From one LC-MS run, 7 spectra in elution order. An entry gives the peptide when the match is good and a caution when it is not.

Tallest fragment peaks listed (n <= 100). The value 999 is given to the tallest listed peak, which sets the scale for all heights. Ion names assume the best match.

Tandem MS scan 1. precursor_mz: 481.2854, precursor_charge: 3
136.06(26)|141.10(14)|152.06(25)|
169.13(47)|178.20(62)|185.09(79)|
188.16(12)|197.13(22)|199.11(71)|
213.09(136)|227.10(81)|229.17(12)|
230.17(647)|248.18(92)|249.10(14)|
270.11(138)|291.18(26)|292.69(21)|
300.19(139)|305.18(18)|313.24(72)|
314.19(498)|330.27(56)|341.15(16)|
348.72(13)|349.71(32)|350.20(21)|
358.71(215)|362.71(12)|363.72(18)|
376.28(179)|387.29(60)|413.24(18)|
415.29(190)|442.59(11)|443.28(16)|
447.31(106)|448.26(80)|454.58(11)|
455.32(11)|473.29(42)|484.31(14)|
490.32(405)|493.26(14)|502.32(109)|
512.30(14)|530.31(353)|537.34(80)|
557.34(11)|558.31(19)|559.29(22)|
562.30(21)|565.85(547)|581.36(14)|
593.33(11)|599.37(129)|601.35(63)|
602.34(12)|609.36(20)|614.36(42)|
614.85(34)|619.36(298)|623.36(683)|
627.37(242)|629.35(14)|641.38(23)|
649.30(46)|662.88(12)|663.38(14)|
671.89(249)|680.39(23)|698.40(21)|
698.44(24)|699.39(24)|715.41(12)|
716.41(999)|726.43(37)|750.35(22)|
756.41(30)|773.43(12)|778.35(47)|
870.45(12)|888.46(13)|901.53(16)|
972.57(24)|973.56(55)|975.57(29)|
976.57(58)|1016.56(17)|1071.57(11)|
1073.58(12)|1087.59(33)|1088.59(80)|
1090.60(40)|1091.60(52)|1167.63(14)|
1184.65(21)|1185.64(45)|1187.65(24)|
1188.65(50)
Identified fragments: y1+ at 376.28, y2+ at 490.32, y3+ at 619.36, y4+ at 716.41, y4++ at 358.71, y5++ at 537.34, y6++ at 565.85, y7++ at 623.36, y8++ at 671.89, y8+++ at 448.26, b2+ at 197.13, b5+ at 726.43, b5++ at 363.72, y2-NH3+ at 473.29, y3-H2O+ at 601.35, y3-NH3+ at 602.34, y4-H2O+ at 698.40, y4-NH3+ at 699.39, y4-H2O++ at 349.71, y4-NH3++ at 350.20, y6-NH3++ at 557.34, y7-H2O++ at 614.36, y7-NH3++ at 614.85, y8-H2O++ at 662.88, y8-NH3++ at 663.38, a2+ at 169.13, a5+ at 698.44, int(PD-CO) at 185.09, int(PE-CO) at 199.11, int(PD) at 213.09, int(PE) at 227.10, int(PDG) at 270.11, int(PEN) at 341.15, int(GK[TMT6plex]-CO) at 387.29, int(GK[TMT6plex]) at 415.29, int(K[TMT6plex]P) at 455.32, int(DGK[TMT6plex]) at 530.31, int(PDGK[TMT6plex]) at 627.37, int(GK[TMT6plex]PE) at 641.38, cleaved tag at 230.17
Match: VPDGK[TMT6plex]PENK[TMT6plex], 0.99

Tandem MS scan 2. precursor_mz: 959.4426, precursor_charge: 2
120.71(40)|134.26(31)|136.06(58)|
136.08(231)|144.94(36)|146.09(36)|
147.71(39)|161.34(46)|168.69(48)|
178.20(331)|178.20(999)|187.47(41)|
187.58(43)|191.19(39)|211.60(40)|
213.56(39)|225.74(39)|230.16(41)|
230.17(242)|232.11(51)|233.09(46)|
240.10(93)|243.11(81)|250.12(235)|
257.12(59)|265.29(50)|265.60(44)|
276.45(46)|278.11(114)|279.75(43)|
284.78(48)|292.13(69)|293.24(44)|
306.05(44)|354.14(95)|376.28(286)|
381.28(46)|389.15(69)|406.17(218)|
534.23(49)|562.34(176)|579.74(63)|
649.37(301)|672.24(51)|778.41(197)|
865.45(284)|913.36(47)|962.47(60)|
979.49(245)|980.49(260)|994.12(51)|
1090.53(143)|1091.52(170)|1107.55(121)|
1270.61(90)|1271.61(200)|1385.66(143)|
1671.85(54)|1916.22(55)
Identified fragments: y1+ at 376.28, y3+ at 562.34, y4+ at 649.37, y5+ at 778.41, y6+ at 865.45, y7+ at 979.49, y8+ at 1107.55, y9+ at 1270.61, b2+ at 278.11, b3+ at 406.17, b4+ at 534.23, y7-NH3+ at 962.47, y8-NH3+ at 1090.53, b3-NH3+ at 389.15, a2+ at 250.12, int(QN) at 243.11, int(QQ) at 257.12, int(YQ) at 292.13, imm. Y at 136.08, cleaved tag at 230.17, y7+ isotope at 980.49, y8-NH3+ isotope at 1091.52
Match: NYQQNYQNSESGEK[TMT6plex], 0.99

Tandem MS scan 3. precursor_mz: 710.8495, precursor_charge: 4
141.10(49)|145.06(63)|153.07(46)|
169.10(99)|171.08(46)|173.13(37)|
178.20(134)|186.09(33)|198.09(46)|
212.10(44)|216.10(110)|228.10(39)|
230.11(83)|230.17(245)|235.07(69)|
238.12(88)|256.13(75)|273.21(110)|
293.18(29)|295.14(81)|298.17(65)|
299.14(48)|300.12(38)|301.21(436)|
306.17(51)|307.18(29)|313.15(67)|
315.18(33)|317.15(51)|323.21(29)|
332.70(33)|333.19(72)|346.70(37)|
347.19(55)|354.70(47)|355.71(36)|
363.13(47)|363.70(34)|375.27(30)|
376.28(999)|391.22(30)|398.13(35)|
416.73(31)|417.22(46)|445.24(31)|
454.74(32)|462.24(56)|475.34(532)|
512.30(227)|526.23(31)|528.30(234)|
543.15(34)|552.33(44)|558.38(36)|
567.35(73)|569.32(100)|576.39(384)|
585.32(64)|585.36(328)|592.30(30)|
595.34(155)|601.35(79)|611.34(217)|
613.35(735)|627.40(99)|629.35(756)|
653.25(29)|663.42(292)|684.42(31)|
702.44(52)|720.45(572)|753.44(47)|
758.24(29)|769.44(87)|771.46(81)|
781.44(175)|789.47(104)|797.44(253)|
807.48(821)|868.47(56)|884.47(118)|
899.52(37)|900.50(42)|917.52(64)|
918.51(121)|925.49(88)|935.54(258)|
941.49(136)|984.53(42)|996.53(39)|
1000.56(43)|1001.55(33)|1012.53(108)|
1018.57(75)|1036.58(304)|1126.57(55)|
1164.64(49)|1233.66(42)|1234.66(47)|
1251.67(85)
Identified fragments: y1+ at 376.28, y2+ at 475.34, y3+ at 576.39, y4+ at 663.42, y5+ at 720.45, y6+ at 807.48, y7+ at 935.54, y8+ at 1036.58, y9+ at 1164.64, y10+ at 1251.67, b1+ at 301.21, b3+ at 512.30, b4+ at 613.35, b6+ at 797.44, b7+ at 884.47, b8+ at 941.49, b9+ at 1012.53, b10+ at 1126.57, y3-H2O+ at 558.38, y4-H2O++ at 323.21, y5-H2O+ at 702.44, y6-H2O+ at 789.47, y7-H2O+ at 917.52, y7-NH3+ at 918.51, y8-H2O+ at 1018.57, y10-H2O+ at 1233.66, b4-H2O+ at 595.34, a1+ at 273.21, a4+ at 585.36, a6+ at 769.44, a9+ at 984.53, int(SG) at 145.06, int(AN) at 186.09, int(NT-H2O) at 198.09, int(PN) at 212.10, int(NT) at 216.10, int(QT) at 230.11, int(SM[Oxidation]) at 235.07, int(PNT-H2O) at 295.14, int(SQT-H2O) at 299.14, int(PNT) at 313.15, int(SQT) at 317.15, int(M[Oxidation]SQ) at 363.13, cleaved tag at 230.17, y10-H2O+ isotope at 1234.66
Match: [TMT6plex]-APNTP[Oxidation]ASGANGDGSM[Oxidation]SQTQSGSTVK[TMT6plex], 0.35 or [TMT6plex]-AP[Oxidation]NTPASGANGDGSM[Oxidation]SQTQSGSTVK[TMT6plex], 0.30 or none of these, 0.35
The doubt is over which residue is modified.

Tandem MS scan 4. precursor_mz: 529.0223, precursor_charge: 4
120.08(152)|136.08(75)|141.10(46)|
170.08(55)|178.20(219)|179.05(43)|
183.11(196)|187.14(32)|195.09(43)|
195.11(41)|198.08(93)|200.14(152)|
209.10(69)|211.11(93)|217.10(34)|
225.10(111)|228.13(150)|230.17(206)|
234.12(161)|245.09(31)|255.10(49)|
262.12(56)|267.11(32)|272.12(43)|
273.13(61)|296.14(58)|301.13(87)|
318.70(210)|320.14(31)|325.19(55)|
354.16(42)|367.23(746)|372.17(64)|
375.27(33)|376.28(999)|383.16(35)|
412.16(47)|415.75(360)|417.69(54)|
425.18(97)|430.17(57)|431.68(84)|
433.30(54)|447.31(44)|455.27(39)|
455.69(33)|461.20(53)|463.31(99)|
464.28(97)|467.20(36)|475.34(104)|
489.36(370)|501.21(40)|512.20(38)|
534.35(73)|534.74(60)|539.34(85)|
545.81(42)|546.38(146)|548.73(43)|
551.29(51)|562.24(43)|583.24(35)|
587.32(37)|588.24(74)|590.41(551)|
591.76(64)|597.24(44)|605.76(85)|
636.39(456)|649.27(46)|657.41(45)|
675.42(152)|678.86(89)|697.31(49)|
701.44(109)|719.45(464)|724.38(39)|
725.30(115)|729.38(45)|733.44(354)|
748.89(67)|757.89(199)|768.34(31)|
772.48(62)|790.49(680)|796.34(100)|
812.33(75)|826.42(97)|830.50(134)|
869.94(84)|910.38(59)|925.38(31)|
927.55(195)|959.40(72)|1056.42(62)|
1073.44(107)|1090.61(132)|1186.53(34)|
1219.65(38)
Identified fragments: y1+ at 376.28, y2+ at 489.36, y3+ at 590.41, y4+ at 719.45, y5+ at 790.49, y6+ at 927.55, y6++ at 464.28, y7+ at 1090.61, y7++ at 545.81, y8+ at 1219.65, y9++ at 678.86, y10++ at 729.38, y11++ at 757.89, y12++ at 826.42, y12+++ at 551.29, y13++ at 869.94, b2+ at 228.13, b10+ at 1186.53, y4-H2O+ at 701.44, y5-H2O+ at 772.48, y6-H2O++ at 455.27, y11-H2O++ at 748.89, b2-NH3+ at 211.11, a2+ at 200.14, int(HG) at 195.09, int(HA) at 209.10, int(SH) at 225.10, int(NF-CO) at 234.12, int(NF) at 262.12, int(HE) at 267.11, int(YH-CO) at 273.13, int(HGT) at 296.14, int(YH) at 301.13, int(FSH-H2O) at 354.16, int(FSH) at 372.17, int(HEY-H2O) at 412.16, int(GTHE) at 425.18, int(HEY) at 430.17, int(EYHA) at 501.21, imm. F at 120.08, imm. Y at 136.08, cleaved tag at 230.17
Match: LNFSHGTHEYHAETIK[TMT6plex], 0.99

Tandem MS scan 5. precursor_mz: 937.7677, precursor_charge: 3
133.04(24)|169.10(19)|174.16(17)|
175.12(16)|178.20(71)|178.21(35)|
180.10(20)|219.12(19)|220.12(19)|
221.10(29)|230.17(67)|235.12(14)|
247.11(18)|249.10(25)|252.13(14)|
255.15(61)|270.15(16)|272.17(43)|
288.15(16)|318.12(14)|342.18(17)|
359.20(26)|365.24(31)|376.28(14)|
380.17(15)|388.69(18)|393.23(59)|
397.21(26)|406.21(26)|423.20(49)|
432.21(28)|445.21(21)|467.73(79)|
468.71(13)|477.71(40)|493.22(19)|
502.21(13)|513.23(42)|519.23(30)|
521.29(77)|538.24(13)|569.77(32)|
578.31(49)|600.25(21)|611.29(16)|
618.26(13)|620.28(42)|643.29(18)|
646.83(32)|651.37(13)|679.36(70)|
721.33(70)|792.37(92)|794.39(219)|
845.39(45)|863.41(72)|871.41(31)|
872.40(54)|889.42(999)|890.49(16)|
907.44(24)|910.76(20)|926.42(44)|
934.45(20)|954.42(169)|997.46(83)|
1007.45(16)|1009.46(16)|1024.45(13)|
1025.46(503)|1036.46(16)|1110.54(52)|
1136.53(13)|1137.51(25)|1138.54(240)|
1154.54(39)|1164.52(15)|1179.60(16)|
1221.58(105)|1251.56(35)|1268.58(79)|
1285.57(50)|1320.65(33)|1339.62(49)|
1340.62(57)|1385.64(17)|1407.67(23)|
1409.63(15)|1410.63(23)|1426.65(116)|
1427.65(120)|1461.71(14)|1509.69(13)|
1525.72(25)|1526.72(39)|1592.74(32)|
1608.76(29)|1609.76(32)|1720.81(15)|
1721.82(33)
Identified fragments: y1+ at 175.12, y2+ at 272.17, y3+ at 359.20, y4+ at 519.23, y5+ at 620.28, y6+ at 721.33, y7+ at 792.37, y8+ at 889.42, y8++ at 445.21, y10+ at 1154.54, y11+ at 1268.58, y12+ at 1339.62, y13+ at 1426.65, y14+ at 1525.72, b1+ at 393.23, b2+ at 521.29, b3+ at 578.31, b4+ at 679.36, b5+ at 794.39, b6+ at 954.42, b7+ at 1025.46, b8+ at 1138.54, b9+ at 1285.57, y2-NH3+ at 255.15, y3-NH3+ at 342.18, y4-NH3+ at 502.21, y8-H2O+ at 871.41, y8-NH3+ at 872.40, y9-NH3+ at 1009.46, y10-H2O+ at 1136.53, y10-NH3+ at 1137.51, y11-NH3+ at 1251.56, y13-NH3+ at 1409.63, y15-CH4SO+ at 1608.76, b7-H2O+ at 1007.45, b9-CH4SO+ at 1221.58, b10-CH4SO+ at 1320.65, b11-CH4SO+ at 1407.67, b14-CH4SO+ at 1720.81, a1+ at 365.24, a4+ at 651.37, a6+ at 926.42, a7+ at 997.46, a8+ at 1110.54, int(PA) at 169.10, int(M[Oxidation]V-CO) at 219.12, int(HP) at 235.12, int(M[Oxidation]V) at 247.11, int(PAT-H2O) at 252.13, int(PAT) at 270.15, int(NQH) at 380.17, int(PATTC[Carbamidomethyl]S) at 618.26, imm. C(cam) at 133.04, cleaved tag at 230.17, y12+ isotope at 1340.62, y13-NH3+ isotope at 1410.63, y13+ isotope at 1427.65, y14+ isotope at 1526.72, y15-CH4SO+ isotope at 1609.76, b14-CH4SO+ isotope at 1721.82
Match: [TMT6plex]-YQGTDC[Carbamidomethyl]ALM[Oxidation]VSANQHPATTC[Carbamidomethyl]SPR as its M+1 isotope, 0.99

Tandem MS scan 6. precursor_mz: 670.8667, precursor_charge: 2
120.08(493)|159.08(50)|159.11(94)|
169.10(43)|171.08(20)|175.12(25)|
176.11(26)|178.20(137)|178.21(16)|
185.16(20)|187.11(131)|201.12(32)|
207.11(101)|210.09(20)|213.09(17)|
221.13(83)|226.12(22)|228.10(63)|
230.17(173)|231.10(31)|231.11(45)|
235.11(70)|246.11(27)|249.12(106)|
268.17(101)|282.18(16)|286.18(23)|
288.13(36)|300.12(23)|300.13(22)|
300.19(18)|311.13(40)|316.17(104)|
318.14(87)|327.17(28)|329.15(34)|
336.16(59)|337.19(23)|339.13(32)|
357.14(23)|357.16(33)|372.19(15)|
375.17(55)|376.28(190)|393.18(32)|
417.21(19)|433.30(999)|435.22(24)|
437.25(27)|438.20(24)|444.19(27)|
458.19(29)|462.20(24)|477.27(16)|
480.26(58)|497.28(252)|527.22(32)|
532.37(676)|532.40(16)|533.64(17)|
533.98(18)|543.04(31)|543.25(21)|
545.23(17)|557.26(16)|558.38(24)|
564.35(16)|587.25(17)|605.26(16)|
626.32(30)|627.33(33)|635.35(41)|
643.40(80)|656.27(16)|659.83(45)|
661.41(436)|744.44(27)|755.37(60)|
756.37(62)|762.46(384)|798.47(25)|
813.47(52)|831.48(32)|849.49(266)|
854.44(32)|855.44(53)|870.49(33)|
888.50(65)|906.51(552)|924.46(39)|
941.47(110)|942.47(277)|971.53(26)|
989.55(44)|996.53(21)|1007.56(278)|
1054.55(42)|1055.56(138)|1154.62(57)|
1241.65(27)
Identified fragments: y1+ at 376.28, y2+ at 433.30, y3+ at 532.37, y4+ at 661.41, y5+ at 762.46, y6+ at 849.49, y7+ at 906.51, y8+ at 1007.56, y9+ at 1154.62, y10+ at 1241.65, b2+ at 187.11, b4+ at 435.22, y4-H2O+ at 643.40, y5-H2O+ at 744.44, y6-H2O+ at 831.48, y7-H2O+ at 888.50, y8-H2O+ at 989.55, b2-H2O+ at 169.10, b3-H2O+ at 316.17, b4-H2O+ at 417.21, a2+ at 159.11, int(TG) at 159.08, int(SF-CO) at 207.11, int(TE-H2O) at 213.09, int(FT-CO) at 221.13, int(TGS-H2O) at 228.10, int(TE) at 231.10, int(FT-H2O) at 231.11, int(SF) at 235.11, int(TGS) at 246.11, int(FT) at 249.12, int(SFT-H2O) at 318.14, int(SFT) at 336.16, int(SFTG) at 393.18, imm. F at 120.08, cleaved tag at 230.17
Match: VSFTGSTEVGK[TMT6plex], 0.99

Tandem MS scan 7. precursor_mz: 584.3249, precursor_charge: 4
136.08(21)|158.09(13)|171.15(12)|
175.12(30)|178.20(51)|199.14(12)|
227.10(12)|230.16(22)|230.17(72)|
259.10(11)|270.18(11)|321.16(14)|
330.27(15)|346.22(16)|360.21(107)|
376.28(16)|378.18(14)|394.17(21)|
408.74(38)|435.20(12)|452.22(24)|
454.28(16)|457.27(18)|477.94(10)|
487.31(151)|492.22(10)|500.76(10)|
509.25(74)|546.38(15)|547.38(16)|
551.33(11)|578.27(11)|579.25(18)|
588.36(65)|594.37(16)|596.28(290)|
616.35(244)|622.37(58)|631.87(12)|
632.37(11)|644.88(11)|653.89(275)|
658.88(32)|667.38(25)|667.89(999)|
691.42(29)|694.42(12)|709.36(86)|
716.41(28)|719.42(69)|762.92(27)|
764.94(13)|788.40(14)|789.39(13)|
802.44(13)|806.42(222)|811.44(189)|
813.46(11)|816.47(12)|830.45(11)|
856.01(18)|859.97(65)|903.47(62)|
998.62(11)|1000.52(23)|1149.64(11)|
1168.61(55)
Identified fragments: y1+ at 175.12, y4+ at 452.22, y5+ at 509.25, y6+ at 596.28, y7+ at 709.36, y8+ at 806.42, y9+ at 903.47, y10+ at 1000.52, y10++ at 500.76, y12+ at 1168.61, y15++ at 762.92, y16++ at 811.44, y17++ at 859.97, b2+ at 487.31, b3+ at 616.35, b9++ at 632.37, b10++ at 667.89, b11++ at 716.41, b11+++ at 477.94, b12++ at 764.94, b13++ at 813.46, y1-NH3+ at 158.09, y2-NH3+ at 321.16, y3-NH3+ at 378.18, y4-NH3+ at 435.20, y5-NH3+ at 492.22, y6-H2O+ at 578.27, y6-NH3+ at 579.25, y8-H2O+ at 788.40, y8-NH3+ at 789.39, y16-H2O++ at 802.44, b8-NH3+ at 1149.64, b10-H2O++ at 658.88, a1+ at 330.27, a3+ at 588.36, int(EP) at 227.10, int(SGGG) at 259.10, int(PSLR) at 454.28, int(PPSLR) at 551.33, int(PSLRPA) at 622.37, imm. Y at 136.08, cleaved tag at 230.17
Match: [TMT6plex]-KEEPPSLRPAPPPISGGGYR, 0.85 or K[TMT6plex]EEPPSLRPAPPPISGGGYR, 0.10
The doubt is over which residue is modified.

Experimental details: Species sampled: Mus musculus. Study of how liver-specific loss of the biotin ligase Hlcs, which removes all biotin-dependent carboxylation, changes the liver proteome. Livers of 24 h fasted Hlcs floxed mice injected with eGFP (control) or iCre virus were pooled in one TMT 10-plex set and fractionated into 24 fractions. Proteolytic enzyme: trypsin. These are HCD spectra acquired on Orbitrap Fusion Lumos.